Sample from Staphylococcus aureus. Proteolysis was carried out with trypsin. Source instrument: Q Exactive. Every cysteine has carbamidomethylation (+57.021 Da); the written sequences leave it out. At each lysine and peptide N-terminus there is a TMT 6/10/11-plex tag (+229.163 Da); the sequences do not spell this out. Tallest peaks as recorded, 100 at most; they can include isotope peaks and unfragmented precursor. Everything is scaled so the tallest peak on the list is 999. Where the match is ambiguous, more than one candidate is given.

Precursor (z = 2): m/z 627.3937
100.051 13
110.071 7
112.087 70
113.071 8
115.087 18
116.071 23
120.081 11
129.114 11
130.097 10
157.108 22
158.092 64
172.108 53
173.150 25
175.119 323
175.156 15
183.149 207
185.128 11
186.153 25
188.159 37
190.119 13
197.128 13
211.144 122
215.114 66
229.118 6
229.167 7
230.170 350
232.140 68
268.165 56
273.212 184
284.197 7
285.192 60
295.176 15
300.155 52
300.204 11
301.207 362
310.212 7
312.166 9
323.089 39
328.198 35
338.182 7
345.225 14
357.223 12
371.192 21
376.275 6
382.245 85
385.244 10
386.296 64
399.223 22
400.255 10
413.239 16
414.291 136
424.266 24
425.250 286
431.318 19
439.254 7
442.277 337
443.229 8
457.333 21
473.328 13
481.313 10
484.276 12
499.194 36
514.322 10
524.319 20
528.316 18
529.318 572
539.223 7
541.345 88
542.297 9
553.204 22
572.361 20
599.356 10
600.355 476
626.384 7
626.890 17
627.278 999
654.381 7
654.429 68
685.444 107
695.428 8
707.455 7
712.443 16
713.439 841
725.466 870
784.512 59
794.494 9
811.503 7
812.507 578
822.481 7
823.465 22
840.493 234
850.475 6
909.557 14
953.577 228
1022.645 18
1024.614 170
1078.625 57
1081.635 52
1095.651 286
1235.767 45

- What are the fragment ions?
  112.087 [immonium R-NH3] | 129.114 [immonium R] | 157.108 [y1-H2O] | 158.092 [y1-NH3] | 175.119 [y1] | 183.149 [int PI-CO] | 185.128 [int AL] | 197.128 [int VP] | 211.144 [int PI] | 215.114 [y2-NH3] | 229.118 [int ID] | 230.170 [whole tag] | 232.140 [y2] | 268.165 [int PIG] | 273.212 [a1] | 284.197 [int ALV] | 300.155 [int IDA] | 301.207 [b1] | 310.212 [int LVP] | 328.198 [y3-NH3] | 345.225 [y3] | 386.296 [a2] | 399.223 [int DALV] | 413.239 [int IDAL] | 414.291 [b2] | 424.266 [y4-H2O] | 425.250 [y4-NH3] | 442.277 [y4] | 524.319 [y5-NH3] | 529.318 [b3] | 541.345 [y5] | 572.361 [a4] | 600.355 [b4] | 654.429 [y6] | 685.444 [a5] | 695.428 [b5-H2O] | 713.439 [b5] | 725.466 [y7] | 784.512 [a6] | 794.494 [b6-H2O] | 812.507 [b6] | 822.481 [y8-H2O] | 823.465 [y8-NH3] | 840.493 [y8] | 909.557 [b7] | 953.577 [y9] | 1022.645 [b8]

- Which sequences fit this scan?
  {"AIDALVPIGR": "confident, 99%"}